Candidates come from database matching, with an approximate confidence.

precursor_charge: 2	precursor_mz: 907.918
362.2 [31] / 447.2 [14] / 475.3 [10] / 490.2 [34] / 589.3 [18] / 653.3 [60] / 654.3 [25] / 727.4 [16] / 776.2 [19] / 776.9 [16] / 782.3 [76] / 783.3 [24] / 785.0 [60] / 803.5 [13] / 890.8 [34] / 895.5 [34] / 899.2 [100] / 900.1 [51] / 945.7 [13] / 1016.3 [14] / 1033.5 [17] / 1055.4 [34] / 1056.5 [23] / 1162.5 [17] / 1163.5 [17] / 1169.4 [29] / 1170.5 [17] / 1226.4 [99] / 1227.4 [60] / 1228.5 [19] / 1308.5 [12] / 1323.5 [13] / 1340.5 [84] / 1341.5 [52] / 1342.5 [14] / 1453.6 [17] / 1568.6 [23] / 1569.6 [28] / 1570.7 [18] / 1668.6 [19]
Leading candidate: FVDLNGNC(+57.02)IEYDEVK (confident)
Modified residues: carbamidomethylation on C8
Share of listed intensity explained: 84%
Assigned peaks:
- b3, 362.2
- a4, 447.2
- b4, 475.3
- y4, 490.2
- b5, 589.3
- y5, 653.3
- y5 isotope, 654.3
- y12^2, 727.4
- y6, 782.3
- y6 isotope, 783.3
- y13^2, 785.0
- y7, 895.5
- precursor-H2O^2, 899.2
- b9, 1033.5
- y8, 1055.4
- y8 isotope, 1056.5
- b10, 1162.5
- y9, 1169.4
- y9 isotope, 1170.5
- y10, 1226.4
- y10 isotope, 1227.4
- b11-NH3, 1308.5
- y11-NH3, 1323.5
- y11, 1340.5
- y11 isotope, 1341.5
- y12, 1453.6
- y13, 1568.6
- b13, 1569.6
- b13 isotope, 1570.7
- b14, 1668.6

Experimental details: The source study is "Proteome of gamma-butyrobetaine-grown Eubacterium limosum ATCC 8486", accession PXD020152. The sample is from Eubacterium limosum. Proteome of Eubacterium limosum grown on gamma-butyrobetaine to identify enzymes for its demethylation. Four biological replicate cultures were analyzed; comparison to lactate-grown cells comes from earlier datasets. Conditions of this sample: strain: ATCC 8486; genome: CP019962.1; material: cells; treatment: gamma-butyrobetaine as growth substrate; dose: 50 mM; medium: defined anaerobic low salt medium. The digestion used trypsin. The instrument used was Orbitrap Fusion. Low-resolution MS/MS; allow 0.5 m/z on fragment masses.